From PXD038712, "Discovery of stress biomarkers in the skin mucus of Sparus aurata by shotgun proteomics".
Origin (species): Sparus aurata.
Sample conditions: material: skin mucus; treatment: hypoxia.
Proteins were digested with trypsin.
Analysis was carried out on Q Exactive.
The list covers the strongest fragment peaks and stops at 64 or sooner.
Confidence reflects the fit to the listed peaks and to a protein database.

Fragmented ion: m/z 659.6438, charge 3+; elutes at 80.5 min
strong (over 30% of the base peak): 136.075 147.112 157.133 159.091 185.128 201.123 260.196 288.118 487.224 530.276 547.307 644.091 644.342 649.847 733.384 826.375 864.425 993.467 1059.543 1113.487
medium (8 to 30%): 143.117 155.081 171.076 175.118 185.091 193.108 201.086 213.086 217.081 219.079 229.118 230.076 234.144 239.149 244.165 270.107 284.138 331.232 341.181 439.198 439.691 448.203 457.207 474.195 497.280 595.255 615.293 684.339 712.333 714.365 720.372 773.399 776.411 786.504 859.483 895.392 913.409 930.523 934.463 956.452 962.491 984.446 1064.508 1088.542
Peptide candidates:
#1 DNTRPGANSAEMWSEAIK, 0.99
Elemental formula: C82H129N25O30S; Matched intensity: 57%; Backbone bonds with an ion: 12 of 17; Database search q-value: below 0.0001; Species: Sparus aurata; Neutral mass: 1975.910 Da; Residues the ladder does not order: D1-N2, T3-R4, P5-A7, S14-E15
Ions assigned: y(1) 147.112 | int PG 155.081 | int AI-28 157.133 | Imm-W 159.091 | int AI 185.128 | int AE 201.086 | int SE 217.081 | b(2) 230.076 | y(2) 260.196 | int SAE-18 270.107 | int SAE 288.118 | y(3) 331.232 | b(9)-18^2 448.203 | b(9)^2 457.207 | int WSEA 474.195 | b(4) 487.224 | y(5)-17 530.276 | y(5) 547.307 | a(7) 684.339 | b(7) 712.333 | y(6) 733.384 | b(8) 826.375 | y(7) 864.425 | b(9)-18 895.392 | b(9) 913.409 | a(10) 956.452 | b(10) 984.446 | y(8) 993.467 | y(9) 1064.508 | b(11) 1113.487